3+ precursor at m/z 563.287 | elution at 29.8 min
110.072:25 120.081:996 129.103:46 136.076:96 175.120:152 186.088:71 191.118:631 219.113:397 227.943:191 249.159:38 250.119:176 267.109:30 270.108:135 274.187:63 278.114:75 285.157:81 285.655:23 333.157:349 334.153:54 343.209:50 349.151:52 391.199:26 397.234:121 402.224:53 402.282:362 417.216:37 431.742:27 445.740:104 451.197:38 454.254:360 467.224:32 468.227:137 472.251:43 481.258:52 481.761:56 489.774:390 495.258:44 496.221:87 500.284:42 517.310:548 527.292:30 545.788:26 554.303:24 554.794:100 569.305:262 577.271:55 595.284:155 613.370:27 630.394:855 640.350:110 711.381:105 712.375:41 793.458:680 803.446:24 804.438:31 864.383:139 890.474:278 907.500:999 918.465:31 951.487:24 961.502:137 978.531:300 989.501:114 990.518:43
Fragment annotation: 110.07 is immonium H, 175.12 is y1+, 267.11 is b2+, 285.16 is y5++, 343.21 is y3+, 467.22 is b4+, 472.25 is y4+, 569.31 is y5+, 577.27 is b5-H2O+, 595.28 is b5+, 640.35 is y6+, 711.38 is y7+, 864.38 is b8+
Proposed sequence: HELSQPGDLAAPEAPR
Posterior probability: 90%
Modifications: none
Elemental formula: C72H114N22O25
Bonds covered: 10 of 15
Neutral mass: 1686.839 Da
Residues the ladder does not order: H1-E2, L3-S4, P6-D8, A14-P15

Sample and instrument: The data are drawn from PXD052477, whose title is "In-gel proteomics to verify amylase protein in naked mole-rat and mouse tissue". Organisms in this study: Mus musculus and Heterocephalus glaber. Proteins were cut into peptides with trypsin. The instrument was Orbitrap Exploris 480, and the fragmentation method was HCD.